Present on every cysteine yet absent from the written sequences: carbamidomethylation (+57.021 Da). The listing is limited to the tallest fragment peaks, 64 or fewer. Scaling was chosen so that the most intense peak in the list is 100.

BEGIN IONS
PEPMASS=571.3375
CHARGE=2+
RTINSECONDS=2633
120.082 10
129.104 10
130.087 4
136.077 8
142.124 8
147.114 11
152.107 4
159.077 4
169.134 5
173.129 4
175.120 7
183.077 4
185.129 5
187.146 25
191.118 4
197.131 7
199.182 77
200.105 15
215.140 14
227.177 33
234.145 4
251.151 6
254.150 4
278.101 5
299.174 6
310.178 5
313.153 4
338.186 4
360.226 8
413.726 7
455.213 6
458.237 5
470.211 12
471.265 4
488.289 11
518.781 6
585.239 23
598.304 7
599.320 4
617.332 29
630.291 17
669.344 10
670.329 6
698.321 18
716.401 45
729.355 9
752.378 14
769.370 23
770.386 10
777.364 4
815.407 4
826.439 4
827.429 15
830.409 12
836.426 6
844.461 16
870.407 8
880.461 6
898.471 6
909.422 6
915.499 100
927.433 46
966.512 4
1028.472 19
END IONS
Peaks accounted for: y1 +K at 147.11, y3 +NV at 360.23, y4 +Q at 488.29, y5 +E at 617.33, y6 +V at 716.40, y7 +Q at 844.46, y8 +A at 915.50, b2 +LI at 227.18, y1-H2O at 129.10, y1-NH3 at 130.09, y4-NH3 at 471.27, y5-H2O at 599.32, y7-NH3 at 827.43, y7-H2O(2+) at 413.73, y8-NH3 at 898.47, a2 at 199.18, internal IA at 185.13, internal AQ at 200.11, internal AQV at 299.17
Best match: LIAQVEQNVK (near certain, 99%)
Calculated mass: 1140.6503 Da
Share of listed intensity explained: 49%
Cleavages seen: 7 of 9
Stretches of unproven order: N8-V9
Further peaks fit a co-eluting peptide: HLSPYATLTVGDSSHK (3+, m/z 571.63): b2 at 251.15, b3 at 338.19, y4 at 458.24, b5 at 598.30, y6 at 630.29, b6 at 669.34, y7 at 729.36, b7 at 770.39, y8 at 830.41

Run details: Protein cleavage by trypsin. Acquisition details: instrument Orbitrap Fusion Lumos, fragmentation HCD.